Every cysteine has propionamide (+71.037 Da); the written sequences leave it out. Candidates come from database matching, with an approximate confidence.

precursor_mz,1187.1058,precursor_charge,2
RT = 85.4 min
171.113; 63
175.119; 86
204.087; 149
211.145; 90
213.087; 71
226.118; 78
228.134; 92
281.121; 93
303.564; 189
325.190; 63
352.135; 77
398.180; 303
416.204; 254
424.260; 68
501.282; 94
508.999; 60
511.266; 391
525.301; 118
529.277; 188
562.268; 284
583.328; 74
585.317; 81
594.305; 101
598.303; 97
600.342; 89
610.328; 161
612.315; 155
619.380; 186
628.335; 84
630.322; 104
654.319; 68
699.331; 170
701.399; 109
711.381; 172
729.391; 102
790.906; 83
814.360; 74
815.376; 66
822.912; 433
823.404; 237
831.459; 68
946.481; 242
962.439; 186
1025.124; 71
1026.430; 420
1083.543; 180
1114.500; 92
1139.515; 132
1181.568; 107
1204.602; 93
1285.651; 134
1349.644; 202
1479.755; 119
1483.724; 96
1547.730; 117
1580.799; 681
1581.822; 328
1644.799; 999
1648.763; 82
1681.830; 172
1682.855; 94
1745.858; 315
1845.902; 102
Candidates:
* AGWTIVTPPTPIIPDDHPLW[+15.9949]M - 0.55
* AGWTIVTPPTPIIPDDHPLWM[+15.9949] - 0.45
Interpreted peaks, taking the likeliest candidate: y2+ = 352.135; y4+ = 562.268; y5+ = 699.331; y6+ = 814.360; y8+ = 1026.430; y9+ = 1139.515; y11+ = 1349.644; y13+ = 1547.730; y14+ = 1644.799; y14++ = 822.912; y15+ = 1745.858; b5+ = 529.277; b6+ = 628.335; b7+ = 729.391; b4-H2O+ = 398.180; b5-H2O+ = 511.266; b6-H2O+ = 610.328; b7-H2O+ = 711.381; a5+ = 501.282; a7+ = 701.399; internal PI = 211.145; internal PD = 213.087; internal PPTPII = 619.380

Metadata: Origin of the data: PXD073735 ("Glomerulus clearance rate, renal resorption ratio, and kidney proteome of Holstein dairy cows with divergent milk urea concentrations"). Sample source (organism): Bos taurus. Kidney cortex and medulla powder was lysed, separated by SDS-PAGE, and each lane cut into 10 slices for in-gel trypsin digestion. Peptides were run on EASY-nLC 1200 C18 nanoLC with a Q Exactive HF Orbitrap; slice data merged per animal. Sample conditions: strain: German Holstein; material: kidney cortex and medulla; medium: total mixed ration, 15% crude protein. For digestion, trypsin was used. Note that the instrument was Q Exactive HF.